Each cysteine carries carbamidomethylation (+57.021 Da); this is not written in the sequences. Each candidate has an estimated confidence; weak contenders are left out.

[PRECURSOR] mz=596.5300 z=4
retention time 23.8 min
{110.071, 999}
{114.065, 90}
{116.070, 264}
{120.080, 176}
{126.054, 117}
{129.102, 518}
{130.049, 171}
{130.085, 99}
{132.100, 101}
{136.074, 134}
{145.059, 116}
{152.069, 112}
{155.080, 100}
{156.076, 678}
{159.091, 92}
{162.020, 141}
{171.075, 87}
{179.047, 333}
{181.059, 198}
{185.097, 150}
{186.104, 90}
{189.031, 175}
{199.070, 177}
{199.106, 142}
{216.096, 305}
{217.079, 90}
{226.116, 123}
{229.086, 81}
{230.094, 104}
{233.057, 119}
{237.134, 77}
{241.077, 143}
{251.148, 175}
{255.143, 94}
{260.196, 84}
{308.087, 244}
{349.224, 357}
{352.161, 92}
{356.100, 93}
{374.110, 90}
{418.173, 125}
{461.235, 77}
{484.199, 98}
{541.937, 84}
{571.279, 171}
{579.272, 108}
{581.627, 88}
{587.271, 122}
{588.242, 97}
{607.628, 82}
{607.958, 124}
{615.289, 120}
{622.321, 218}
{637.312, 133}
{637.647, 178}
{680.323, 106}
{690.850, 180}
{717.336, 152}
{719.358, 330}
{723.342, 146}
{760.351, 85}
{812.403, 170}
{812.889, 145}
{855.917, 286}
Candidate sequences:
- SQEEAQSWGHSSEQDGLRVPR - 90%
Molecular formula: C98H151N33O37; Mass error: -1.7 ppm; Bond coverage: 9 of 20; Protein match: Inter-alpha-trypsin inhibitor heavy chain H5 (ITIH5, Q86UX2)
Peak labels: imm. H (110.07), y6^2 (349.22), y13^2 (719.36), b2 (216.10), y15^2 (855.92), y11^2 (622.32), y12^2 (690.85), y17^3 13C (637.65), b2-17 (199.07), y14^2 (812.40), y19^3 (723.34), y17^3 (637.31), y18^3 (680.32), y2-17 (255.14), imm. W (159.09), y14^3 (541.94)

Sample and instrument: Organism(s): Homo sapiens. Experimental condition: material: urine; clinical group: healthy; extract: endogenous peptide fraction (ultrafiltrate); fraction: fraction 7-9; method: LC-MS/MS, Q Exactive. Fragmented by HCD.